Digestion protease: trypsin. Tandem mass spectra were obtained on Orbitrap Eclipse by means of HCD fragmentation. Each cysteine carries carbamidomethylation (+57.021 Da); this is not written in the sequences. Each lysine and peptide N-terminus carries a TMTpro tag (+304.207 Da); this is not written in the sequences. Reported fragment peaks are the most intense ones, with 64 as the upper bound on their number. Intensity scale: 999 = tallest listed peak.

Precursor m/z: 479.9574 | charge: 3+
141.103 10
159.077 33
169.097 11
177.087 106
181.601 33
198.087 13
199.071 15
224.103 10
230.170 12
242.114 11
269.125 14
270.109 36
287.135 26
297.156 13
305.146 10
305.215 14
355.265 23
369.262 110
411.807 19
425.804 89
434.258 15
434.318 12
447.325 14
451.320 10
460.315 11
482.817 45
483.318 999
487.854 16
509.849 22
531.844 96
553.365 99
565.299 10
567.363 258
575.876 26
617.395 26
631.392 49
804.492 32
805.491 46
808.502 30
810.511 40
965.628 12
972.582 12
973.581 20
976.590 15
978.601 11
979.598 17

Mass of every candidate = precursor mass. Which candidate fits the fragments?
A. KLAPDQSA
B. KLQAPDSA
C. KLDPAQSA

C

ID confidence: very high, 99%
Identified fragments: 141.103 is internal PA-CO | 159.077 is y2-H2O | 169.097 is internal PA | 177.087 is y2 | 287.135 is y3-H2O | 297.156 is internal PAQ | 305.146 is y3 | 305.215 is whole tag | 369.262 is b1++ | 425.804 is b2++ | 483.318 is b3++ | 531.844 is b4++ | 567.363 is b5++ | 631.392 is b6++ | 965.628 is b3